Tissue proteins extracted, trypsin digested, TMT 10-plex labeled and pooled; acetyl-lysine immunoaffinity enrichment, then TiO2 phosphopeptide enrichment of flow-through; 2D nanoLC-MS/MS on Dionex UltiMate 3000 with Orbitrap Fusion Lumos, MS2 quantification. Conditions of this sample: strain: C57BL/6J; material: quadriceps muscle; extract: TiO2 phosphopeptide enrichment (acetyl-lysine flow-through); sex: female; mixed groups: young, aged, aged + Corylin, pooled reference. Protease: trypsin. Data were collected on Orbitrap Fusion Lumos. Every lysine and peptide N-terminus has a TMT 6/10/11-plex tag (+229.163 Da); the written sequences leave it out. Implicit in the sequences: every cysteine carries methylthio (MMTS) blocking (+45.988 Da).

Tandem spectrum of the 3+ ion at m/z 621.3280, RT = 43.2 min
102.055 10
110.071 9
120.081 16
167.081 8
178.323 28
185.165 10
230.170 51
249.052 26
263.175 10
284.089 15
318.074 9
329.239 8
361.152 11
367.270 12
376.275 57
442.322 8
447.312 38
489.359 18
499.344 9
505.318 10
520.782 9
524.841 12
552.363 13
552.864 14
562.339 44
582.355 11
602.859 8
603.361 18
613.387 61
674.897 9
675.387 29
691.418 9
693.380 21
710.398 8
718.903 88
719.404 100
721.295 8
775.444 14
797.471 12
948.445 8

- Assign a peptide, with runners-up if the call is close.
  VLGNPSNEEMN(+0.98)AK (0.99)

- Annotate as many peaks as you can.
    376.28 y1
  447.31 y2
  562.34 y3
  693.38 y4
  329.24 b1
  442.32 b2
  499.34 b3
  613.39 b4
  797.47 b6
  102.06 imm(E)
  230.17 tag ion

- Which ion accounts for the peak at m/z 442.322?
  m/z 442.322 = b2; the first 2 residues (VL), charge 1+.

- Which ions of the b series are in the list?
  b1, b2, b3, b4 and b6.